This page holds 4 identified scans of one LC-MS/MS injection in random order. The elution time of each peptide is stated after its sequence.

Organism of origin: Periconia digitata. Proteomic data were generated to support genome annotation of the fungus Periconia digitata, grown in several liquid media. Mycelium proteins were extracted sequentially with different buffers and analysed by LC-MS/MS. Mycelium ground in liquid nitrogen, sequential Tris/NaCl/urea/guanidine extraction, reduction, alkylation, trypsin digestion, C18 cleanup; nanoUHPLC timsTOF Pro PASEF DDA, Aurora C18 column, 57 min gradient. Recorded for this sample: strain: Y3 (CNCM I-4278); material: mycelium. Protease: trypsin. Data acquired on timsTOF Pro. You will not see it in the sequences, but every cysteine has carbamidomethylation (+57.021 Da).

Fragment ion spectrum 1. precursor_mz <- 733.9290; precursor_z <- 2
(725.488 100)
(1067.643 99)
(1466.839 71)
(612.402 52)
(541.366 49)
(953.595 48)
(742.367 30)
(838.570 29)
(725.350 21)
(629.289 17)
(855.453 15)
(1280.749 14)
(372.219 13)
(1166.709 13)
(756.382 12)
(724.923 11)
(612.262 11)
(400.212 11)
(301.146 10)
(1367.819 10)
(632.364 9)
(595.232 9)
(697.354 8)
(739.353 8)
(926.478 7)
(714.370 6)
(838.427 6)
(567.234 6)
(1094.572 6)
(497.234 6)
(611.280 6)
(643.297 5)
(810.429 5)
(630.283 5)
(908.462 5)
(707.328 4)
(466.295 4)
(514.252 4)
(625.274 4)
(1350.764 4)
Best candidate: VSNVNDIIAPALIK - 99%
Fragment annotation: y7 725.488; y10 1067.643; parent 1466.839; y6 612.402; y5 541.366; y9 953.595; b7 742.367; y8 838.570; b7-NH3 725.350; b6 629.289; b8 855.453; y12 1280.749; a4 372.219; y11 1166.709; parent-H2O^2 724.923; b6-NH3 612.262; b4 400.212; b3 301.146; y12-NH3^2 632.364; b9 926.478; a7 714.370; b8-NH3 838.427; b11 1094.572; b5-NH3 497.234; b6-H2O 611.280; b9-H2O 908.462; b5 514.252; y13-NH3 1350.764
RT: 33.4 min

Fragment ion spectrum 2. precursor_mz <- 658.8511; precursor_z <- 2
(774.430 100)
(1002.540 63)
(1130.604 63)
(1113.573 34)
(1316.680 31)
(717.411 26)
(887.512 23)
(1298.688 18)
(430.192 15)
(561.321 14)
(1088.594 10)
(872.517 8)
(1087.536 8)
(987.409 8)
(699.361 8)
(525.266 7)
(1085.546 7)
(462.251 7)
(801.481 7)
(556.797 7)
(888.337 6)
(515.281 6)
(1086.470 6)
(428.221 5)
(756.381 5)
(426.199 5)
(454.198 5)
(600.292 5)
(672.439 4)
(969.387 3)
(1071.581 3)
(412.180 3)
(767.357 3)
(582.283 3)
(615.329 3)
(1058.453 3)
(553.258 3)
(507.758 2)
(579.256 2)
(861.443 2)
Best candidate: SVQDLGGVVDVTK - 99%
Fragment annotation: y8 774.430; y10 1002.540; y11 1130.604; y11-NH3 1113.573; y7 717.411; y9 887.512; b4 430.192; y5 561.321; b5-H2O 525.266; y4 462.251; y11-H2O^2 556.797; b8 756.381; b6 600.292; b4-H2O 412.180; b6-H2O 582.283; y12^2 615.329
RT: 27.7 min

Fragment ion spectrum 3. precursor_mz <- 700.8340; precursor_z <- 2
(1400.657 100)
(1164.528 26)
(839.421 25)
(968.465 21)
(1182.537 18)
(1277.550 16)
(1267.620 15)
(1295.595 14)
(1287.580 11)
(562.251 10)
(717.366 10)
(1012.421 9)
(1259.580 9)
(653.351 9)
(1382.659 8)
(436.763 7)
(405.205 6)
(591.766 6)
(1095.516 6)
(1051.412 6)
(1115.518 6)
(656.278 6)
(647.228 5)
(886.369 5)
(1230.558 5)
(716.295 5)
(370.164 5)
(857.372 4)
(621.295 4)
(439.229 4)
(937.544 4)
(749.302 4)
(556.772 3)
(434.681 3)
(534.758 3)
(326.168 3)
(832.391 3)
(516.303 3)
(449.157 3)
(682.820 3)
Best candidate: LGDFEGEHPLSIS - 99%
Fragment annotation: parent 1400.657; b11-H2O 1164.528; y8 839.421; y9 968.465; b11 1182.537; y12 1287.580; b5 562.251; y6 653.351; b11^2 591.766; b10 1095.516; y10 1115.518; y11 1230.558; y5 516.303
RT: 30.1 min

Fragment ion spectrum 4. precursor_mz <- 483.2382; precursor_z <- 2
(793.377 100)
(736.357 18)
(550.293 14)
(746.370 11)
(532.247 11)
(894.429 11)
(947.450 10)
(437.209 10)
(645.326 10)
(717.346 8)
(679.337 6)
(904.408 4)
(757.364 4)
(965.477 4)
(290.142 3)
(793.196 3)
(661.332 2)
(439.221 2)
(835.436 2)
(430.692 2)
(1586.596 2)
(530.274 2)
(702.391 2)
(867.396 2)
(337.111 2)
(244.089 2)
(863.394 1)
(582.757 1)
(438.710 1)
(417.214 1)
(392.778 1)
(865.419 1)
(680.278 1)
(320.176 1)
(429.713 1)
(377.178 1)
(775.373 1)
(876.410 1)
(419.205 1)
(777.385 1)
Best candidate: ATGGELFDR - 99%
Fragment annotation: y7 793.377; y6 736.357; y4 550.293; y8 894.429; y3 437.209; y5 679.337; y2 290.142; y5-H2O 661.332; internal GGE 244.089; y8-H2O^2 438.710; y7-H2O 775.373; y8-H2O 876.410; y3-H2O 419.205
RT: 16.6 min